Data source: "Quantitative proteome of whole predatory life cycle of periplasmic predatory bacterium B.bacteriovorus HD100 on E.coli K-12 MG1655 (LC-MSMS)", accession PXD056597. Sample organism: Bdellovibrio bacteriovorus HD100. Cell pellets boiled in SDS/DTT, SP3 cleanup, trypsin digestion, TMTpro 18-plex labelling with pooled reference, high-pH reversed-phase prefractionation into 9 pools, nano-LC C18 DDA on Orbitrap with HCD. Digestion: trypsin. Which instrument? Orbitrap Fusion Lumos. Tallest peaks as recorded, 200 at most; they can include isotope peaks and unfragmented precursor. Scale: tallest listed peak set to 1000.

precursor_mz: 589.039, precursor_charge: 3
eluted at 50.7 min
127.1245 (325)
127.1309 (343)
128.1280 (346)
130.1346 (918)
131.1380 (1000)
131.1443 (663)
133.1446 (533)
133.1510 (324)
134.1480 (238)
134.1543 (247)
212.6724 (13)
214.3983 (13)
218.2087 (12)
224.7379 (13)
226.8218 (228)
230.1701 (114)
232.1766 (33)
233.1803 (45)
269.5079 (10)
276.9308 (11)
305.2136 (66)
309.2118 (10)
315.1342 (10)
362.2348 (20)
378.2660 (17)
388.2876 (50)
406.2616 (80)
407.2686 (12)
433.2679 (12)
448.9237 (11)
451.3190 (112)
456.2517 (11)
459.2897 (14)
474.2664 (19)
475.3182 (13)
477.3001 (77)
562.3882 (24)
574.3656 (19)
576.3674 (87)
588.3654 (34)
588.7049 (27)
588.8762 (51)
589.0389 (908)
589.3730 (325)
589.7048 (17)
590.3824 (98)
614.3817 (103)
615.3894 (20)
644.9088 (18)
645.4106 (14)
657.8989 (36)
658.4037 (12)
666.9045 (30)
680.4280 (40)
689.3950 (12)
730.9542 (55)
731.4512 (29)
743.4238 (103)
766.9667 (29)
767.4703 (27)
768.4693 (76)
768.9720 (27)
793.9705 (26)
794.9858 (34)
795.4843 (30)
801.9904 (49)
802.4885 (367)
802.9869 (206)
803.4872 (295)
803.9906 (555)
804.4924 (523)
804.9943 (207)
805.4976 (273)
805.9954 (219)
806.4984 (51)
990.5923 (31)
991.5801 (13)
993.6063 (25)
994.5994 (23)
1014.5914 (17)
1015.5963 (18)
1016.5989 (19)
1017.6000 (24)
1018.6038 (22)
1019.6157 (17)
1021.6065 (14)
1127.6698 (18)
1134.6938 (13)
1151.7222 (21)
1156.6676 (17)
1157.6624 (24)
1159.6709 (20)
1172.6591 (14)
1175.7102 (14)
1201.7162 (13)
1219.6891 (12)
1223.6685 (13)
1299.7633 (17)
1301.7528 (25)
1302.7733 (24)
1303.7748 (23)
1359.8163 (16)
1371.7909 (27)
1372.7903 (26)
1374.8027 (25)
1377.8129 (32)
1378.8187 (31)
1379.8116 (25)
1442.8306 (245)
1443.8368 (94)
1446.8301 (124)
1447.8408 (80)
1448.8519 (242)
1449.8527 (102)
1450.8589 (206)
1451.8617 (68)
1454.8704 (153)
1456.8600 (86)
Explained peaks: 451.3190 y(1) +K(+304.21), 614.3817 y(2) +Y, 743.4238 y(3) +E, 644.9088 y(5)(2+) +IK(+304.21), 680.4280 y(6)(2+) +A, 406.2616 b(1) +(+304.21)-T, 477.3001 b(2) +A, 1151.7222 b(5) +IK(+304.21)E, 576.3674 b(5)(2+), 657.8989 b(6)(2+) +Y, 459.2897 b(2)-H2O, 1134.6938 b(5)-NH3, 378.2660 a(1), 562.3882 a(3), 589.0389 precursor(3+), 305.2136 whole tag, 127.1245 reporter, 127.1309 reporter, 128.1280 reporter, 130.1346 reporter, 131.1380 reporter, 131.1443 reporter, 133.1446 reporter, 133.1510 reporter, 134.1480 reporter, 134.1543 reporter, 407.2686 b(1) isotope, 589.3730 precursor(3+) isotope, 589.7048 precursor(3+) 2nd isotope, 615.3894 y(2) isotope, 645.4106 y(5)(2+) isotope, 658.4037 b(6)(2+) isotope
Top candidate: (+304.21)-TAIK(+304.21)EYK(+304.21)
Estimated confidence: 0.99
Could also be: -
Mods: a TMTpro tag on the N-terminus, a TMTpro tag on K4 and a TMTpro tag on K7
Formula: C63[13C]21H140N12[15N]6O21
Calculated monoisotopic mass: 1764.0967 Da
Explained intensity: 54%
Protein match: Chemotaxis protein (Bd0663, Q6MQ24)
Protein's organism: Bdellovibrio bacteriovorus
Precursor neutral mass: 1764.095 Da